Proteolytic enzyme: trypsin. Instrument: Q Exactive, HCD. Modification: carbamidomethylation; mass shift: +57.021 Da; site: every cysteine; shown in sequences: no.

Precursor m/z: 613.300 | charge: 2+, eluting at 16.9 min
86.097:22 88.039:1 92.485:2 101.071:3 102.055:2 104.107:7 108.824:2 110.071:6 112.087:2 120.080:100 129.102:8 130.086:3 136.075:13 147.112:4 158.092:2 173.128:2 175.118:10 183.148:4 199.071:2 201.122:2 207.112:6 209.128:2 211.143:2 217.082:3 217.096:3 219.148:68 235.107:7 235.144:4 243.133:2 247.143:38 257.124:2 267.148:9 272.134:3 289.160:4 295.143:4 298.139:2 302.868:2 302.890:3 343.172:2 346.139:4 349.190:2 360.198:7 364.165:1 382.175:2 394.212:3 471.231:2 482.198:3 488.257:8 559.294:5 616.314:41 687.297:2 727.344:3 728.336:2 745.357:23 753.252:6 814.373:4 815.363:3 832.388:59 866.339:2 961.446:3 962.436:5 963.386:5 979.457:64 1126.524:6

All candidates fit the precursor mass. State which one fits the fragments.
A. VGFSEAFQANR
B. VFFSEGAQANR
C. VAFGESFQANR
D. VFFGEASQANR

(B)
The number of matched b and y ions is 5 for A, 12 for B, 5 for C and 9 for D.

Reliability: 99%
Ion assignments: [(101.071, "immonium Q"), (102.055, "immonium E"), (112.087, "immonium R-17"), (120.080, "immonium F"), (158.092, "y1-17"), (175.118, "y1"), (199.071, "int. SE-18"), (207.112, "int. FS-28"), (217.082, "int. SE"), (217.096, "int. FS-18"), (219.148, "a2"), (235.107, "int. FS"), (247.143, "b2"), (257.124, "int. GAQ"), (267.148, "int. FF-28"), (272.134, "y2-17"), (289.160, "y2"), (295.143, "int. FF"), (343.172, "y3-17"), (360.198, "y3"), (364.165, "int. FFS-18"), (382.175, "int. FFS"), (394.212, "b3"), (471.231, "y4-17"), (488.257, "y4"), (559.294, "y5"), (616.314, "y6"), (727.344, "y7-18"), (728.336, "y7-17"), (745.357, "y7"), (814.373, "y8-18"), (815.363, "y8-17"), (832.388, "y8"), (961.446, "y9-18"), (962.436, "y9-17"), (979.457, "y9"), (1126.524, "y10")]